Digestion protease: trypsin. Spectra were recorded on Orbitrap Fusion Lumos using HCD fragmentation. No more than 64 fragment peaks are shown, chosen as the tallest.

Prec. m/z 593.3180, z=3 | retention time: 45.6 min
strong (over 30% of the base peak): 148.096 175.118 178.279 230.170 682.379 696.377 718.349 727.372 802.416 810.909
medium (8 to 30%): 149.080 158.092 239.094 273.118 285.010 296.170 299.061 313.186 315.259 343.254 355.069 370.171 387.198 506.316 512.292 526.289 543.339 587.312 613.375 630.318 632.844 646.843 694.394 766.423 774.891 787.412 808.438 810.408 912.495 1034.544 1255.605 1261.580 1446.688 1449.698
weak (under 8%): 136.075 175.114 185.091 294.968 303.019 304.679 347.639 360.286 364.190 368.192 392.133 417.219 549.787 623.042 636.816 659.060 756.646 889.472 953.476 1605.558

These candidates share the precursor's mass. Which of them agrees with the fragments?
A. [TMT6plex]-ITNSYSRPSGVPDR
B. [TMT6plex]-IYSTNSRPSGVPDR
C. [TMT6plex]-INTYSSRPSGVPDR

Answer: B, [TMT6plex]-IYSTNSRPSGVPDR. The number of matched b and y ions is 12 for A, 15 for B and 12 for C.

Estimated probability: 0.99
Peak identities:
  136.075 Y immonium
  158.092 y_1-NH3
  175.118 y_1
  185.091 internal PS
  230.170 tag ion
  273.118 y_2-NH3
  315.259 a_1
  343.254 b_1
  364.190 y_7^2
  370.171 y_3-NH3
  387.198 y_3
  506.316 b_2
  526.289 b_7^2
  587.312 p-H2O^3
  630.318 y_6
  636.816 y_12^2
  646.843 b_10^2
  694.394 b_4
  696.377 b_11^2
  718.349 y_13^2
  727.372 y_7
  802.416 b_13^2
  808.438 b_5
  889.472 p^2
  953.476 y_9-NH3
  1034.544 b_7-NH3
  1255.605 y_12-NH3